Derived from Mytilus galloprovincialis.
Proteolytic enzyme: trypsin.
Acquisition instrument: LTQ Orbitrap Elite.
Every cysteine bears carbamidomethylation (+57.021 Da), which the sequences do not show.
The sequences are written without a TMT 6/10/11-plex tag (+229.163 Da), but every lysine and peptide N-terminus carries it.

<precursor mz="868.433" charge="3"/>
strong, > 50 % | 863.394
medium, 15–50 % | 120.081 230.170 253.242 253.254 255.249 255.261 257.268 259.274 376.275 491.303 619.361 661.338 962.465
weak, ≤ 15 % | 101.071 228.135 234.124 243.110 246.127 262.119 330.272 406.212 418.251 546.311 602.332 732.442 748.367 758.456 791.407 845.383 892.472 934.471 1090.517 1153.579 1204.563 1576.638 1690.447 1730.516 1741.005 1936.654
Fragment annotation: 101.071 [imm. Q]; 120.081 [imm. F]; 228.135 [internal VQ]; 230.170 [cleaved tag]; 234.124 [internal NF-CO]; 243.110 [internal QN]; 262.119 [internal NF]; 376.275 [y1+]; 418.251 [b2+]; 491.303 [y2+]; 546.311 [b3+]; 602.332 [y3-NH3+]; 619.361 [y3+]; 661.338 [b4+]; 732.442 [y4+]; 748.367 [b5+]; 845.383 [b6-H2O+]; 863.394 [b6+]; 892.472 [y5+]; 934.471 [a7+]; 962.465 [b7+]; 1090.517 [b8+]; 1153.579 [y7+]; 1204.563 [b9+]
Candidate peptides:
- STQDSDVQNFVNFCLQDK	99%
Modified residues: only the fixed ones | Formula: C106[13C]8H177N27[15N]2O38S | Calculated mass: 2602.2739 Da | Explained intensity: 65% | Protein match: Enoyl-CoA delta isomerase 1, mitochondrial (MGAL_10B027626, A0A8B6DKX6) | Observed mass: 2602.277 Da | Termini: one end was not made by the enzyme | Residues the ladder does not order: S1-T2, F10-V11, N12-F13